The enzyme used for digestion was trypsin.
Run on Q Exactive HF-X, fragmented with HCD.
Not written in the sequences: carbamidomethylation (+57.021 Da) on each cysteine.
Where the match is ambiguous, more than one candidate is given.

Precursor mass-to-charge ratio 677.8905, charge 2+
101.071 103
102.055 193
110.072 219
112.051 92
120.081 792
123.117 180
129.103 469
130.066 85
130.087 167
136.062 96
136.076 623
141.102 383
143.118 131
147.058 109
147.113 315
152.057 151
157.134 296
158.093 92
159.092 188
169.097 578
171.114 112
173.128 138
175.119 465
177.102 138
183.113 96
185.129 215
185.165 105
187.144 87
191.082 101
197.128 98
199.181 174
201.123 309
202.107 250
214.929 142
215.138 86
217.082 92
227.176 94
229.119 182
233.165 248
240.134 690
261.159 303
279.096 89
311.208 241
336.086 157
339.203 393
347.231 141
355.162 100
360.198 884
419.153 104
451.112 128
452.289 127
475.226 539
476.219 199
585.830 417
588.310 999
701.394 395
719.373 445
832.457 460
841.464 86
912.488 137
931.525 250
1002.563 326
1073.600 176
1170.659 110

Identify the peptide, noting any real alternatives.
#1 LAPAAVIGWESLK (0.99)

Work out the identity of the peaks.
  102.055 immonium E
  129.103 y1-H2O
  130.087 y1-NH3
  147.113 y1
  157.134 a2
  159.092 immonium W
  185.129 b2
  240.134 int(APA)
  339.203 int(PAAV)
  347.231 y3
  452.289 int(PAAVI)
  585.830 y11++
  719.373 y6
  832.457 y7
  931.525 y8
  1002.563 y9
  1073.600 y10
  1170.659 y11

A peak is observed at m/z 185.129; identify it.
Ion b2 is the peak at m/z 185.129: the first 2 residues (LA), charge 1+.

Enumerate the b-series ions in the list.
b2.

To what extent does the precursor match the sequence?
Theoretical m/z = 677.8901, thus error = +0.6 ppm.